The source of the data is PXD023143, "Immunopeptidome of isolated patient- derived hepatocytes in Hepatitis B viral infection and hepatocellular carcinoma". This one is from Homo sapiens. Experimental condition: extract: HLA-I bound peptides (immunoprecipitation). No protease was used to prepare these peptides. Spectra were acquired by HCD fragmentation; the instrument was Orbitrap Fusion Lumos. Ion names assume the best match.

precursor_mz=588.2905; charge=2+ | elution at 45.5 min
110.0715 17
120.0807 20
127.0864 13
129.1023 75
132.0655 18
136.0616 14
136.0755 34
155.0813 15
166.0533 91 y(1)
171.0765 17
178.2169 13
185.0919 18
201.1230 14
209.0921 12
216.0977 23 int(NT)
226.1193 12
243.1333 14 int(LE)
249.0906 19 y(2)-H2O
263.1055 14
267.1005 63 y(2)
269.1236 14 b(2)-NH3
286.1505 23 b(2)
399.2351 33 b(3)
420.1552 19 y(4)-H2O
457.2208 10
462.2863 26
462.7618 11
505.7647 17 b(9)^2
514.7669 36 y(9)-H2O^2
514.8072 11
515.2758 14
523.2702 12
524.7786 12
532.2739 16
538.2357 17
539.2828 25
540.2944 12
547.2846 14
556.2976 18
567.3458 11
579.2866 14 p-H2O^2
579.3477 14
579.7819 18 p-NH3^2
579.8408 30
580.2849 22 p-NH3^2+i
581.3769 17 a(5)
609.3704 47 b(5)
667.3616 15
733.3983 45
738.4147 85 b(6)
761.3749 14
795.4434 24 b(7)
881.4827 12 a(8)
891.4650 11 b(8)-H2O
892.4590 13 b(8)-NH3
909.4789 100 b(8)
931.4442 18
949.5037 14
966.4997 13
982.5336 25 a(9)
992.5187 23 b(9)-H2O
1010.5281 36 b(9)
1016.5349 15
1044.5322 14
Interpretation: ERLPLEGNTM(ox) 0.99
Elemental formula: C48H82N14O18S | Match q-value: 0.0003 | Protein: Nidogen-1 (NID1, P14543) | Position in protein: 955-964 | Taxon: Homo sapiens | Observed mass: 1174.566 Da | Order taken from the database: E1-R2, P4-L5